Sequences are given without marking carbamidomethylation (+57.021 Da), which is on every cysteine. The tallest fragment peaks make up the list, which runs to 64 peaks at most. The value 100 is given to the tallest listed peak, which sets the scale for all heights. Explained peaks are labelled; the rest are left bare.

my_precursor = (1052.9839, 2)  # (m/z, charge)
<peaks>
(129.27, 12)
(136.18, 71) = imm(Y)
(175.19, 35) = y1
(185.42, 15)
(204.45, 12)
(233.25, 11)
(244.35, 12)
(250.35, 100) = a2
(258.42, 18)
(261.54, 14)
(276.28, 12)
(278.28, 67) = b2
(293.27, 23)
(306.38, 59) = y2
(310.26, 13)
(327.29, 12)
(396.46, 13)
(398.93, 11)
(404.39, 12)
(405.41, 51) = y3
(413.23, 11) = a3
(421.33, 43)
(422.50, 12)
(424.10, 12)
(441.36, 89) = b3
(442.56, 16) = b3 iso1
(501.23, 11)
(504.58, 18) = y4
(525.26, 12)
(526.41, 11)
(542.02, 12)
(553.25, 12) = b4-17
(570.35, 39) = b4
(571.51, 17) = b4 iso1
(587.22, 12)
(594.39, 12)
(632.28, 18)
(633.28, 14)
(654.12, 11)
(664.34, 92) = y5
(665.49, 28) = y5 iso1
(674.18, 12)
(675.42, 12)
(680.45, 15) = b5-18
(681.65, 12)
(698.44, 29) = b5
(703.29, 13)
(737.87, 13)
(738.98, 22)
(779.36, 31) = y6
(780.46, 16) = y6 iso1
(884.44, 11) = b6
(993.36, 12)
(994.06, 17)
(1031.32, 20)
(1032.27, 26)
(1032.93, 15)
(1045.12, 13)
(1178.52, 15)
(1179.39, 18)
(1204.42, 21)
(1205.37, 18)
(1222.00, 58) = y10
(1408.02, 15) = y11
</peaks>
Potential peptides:
1. NYYEQWGK[+43.0058]LTDCVVMR [fairly confident, 90%]
Mods: carbamylation on K8; Elemental formula: C92H137N25O28S2; Backbone bonds with an ion: 11 of 15; Source protein: Heterogeneous nuclear ribonucleoproteins A2/B1 (Hnrnpa2b1, O88569); Position in protein: 39-54; Neutral mass: 2103.953 Da; Residues the ladder does not order: N1-Y2, G7-T10

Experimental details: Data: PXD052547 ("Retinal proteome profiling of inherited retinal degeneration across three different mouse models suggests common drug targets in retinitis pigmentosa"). The sample derives from Mus musculus. The sample: material: retina; genotype: RhoP23H/WT heterozygous; health: retinitis pigmentosa model (autosomal dominant). Peptides were produced with trypsin as the protease. Instrument: Orbitrap Fusion Lumos (fragmentation by HCD). Expect fragment mass errors of up to 0.5 m/z.